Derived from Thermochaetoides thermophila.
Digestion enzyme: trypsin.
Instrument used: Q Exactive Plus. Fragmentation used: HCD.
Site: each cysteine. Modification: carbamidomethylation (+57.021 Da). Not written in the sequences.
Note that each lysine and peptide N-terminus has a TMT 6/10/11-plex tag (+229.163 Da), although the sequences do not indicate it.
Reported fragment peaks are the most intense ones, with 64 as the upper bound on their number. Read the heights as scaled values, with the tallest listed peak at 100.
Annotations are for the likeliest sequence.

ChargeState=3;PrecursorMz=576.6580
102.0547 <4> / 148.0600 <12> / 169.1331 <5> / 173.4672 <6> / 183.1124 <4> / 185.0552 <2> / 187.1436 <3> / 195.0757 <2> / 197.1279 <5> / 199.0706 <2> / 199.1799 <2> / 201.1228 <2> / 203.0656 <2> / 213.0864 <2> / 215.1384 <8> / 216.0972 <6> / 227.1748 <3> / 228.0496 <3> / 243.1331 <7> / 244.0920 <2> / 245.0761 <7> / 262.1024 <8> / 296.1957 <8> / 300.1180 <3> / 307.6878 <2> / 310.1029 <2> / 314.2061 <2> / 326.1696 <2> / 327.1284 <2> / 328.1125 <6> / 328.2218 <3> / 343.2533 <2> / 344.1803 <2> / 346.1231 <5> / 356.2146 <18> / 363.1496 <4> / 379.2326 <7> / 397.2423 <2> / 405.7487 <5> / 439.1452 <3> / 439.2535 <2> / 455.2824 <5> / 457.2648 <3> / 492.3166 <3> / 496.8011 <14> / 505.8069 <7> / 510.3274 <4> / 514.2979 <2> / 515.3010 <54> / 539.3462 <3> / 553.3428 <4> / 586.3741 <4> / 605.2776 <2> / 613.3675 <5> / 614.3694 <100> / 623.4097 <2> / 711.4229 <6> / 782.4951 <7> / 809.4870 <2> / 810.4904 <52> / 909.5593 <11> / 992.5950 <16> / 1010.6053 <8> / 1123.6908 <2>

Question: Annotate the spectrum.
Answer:
m/z 614.3694: b4
m/z 515.3010: b3
m/z 810.4904: b6
m/z 356.2146: int(LLE)
m/z 992.5950: b8-H2O
m/z 148.0600: y1
m/z 909.5593: b7
m/z 262.1024: y2
m/z 1010.6053: b8
m/z 215.1384: int(TL)
m/z 296.1957: int(VPV)
m/z 245.0761: y2-NH3
m/z 243.1331: int(LE)
m/z 782.4951: a6
m/z 711.4229: b5
m/z 216.0972: int(TN)
m/z 346.1231: y3-NH3
m/z 197.1279: int(VP)
m/z 169.1331: int(VP-CO)
m/z 183.1124: int(VT-H2O)
m/z 586.3741: a4
m/z 363.1496: y3
m/z 102.0547: imm(E)
m/z 510.3274: int(PVVTL)
m/z 187.1436: int(TL-CO)
m/z 328.2218: int(TLL)
m/z 227.1748: int(LL)
m/z 457.2648: int(TLLE)
m/z 1123.6908: b9
m/z 201.1228: int(VT)
m/z 397.2423: int(PVVT)
m/z 326.1696: int(LET-H2O)
m/z 199.1799: int(LL-CO)
m/z 314.2061: int(VTL)
m/z 623.4097: int(PVVTLL)
m/z 344.1803: int(LET)
m/z 244.0920: y2-H2O
m/z 605.2776: y5
m/z 343.2533: b1

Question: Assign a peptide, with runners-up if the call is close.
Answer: LGDVPVVTLLETNE
Probability: 0.99

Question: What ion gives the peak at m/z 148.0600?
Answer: m/z 148.0600 represents y1, namely the last residue (E), charge 1+.

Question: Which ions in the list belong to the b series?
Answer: b1, b3, b4, b5, b6, b7, b8 and b9.